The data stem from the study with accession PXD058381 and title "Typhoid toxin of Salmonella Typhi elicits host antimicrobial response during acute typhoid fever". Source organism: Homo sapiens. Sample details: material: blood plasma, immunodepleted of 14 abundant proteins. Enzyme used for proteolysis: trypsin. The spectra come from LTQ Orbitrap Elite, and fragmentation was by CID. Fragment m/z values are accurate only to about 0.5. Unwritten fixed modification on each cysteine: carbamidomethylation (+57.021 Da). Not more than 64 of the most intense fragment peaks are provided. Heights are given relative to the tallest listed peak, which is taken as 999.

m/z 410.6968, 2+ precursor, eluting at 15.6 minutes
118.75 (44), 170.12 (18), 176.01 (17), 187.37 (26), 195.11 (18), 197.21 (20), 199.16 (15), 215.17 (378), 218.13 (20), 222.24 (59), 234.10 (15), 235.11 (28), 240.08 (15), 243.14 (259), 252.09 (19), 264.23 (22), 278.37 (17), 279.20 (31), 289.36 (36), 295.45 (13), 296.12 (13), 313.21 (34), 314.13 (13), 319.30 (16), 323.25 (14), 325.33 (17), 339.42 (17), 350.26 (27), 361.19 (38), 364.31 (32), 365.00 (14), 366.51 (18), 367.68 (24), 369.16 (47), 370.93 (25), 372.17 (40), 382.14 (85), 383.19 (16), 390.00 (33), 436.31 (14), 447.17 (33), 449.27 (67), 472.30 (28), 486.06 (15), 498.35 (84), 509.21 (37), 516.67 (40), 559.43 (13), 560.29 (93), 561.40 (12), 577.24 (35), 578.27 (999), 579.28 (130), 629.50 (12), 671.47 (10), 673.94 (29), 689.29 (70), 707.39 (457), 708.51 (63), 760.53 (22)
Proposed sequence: IEECAAK (99%)
Organism: Homo sapiens | Cleavage: one end was not made by the enzyme | Stretches of unproven order: A5-K7
Matched peaks: {"215.17": "a2", "243.14": "b2", "289.36": "y3", "372.17": "b3", "449.27": "y4", "560.29": "y5-H2O", "561.40": "y5-H2O 13C", "578.27": "y5", "579.28": "y5 13C", "689.29": "y6-H2O", "707.39": "y6", "708.51": "y6 13C"}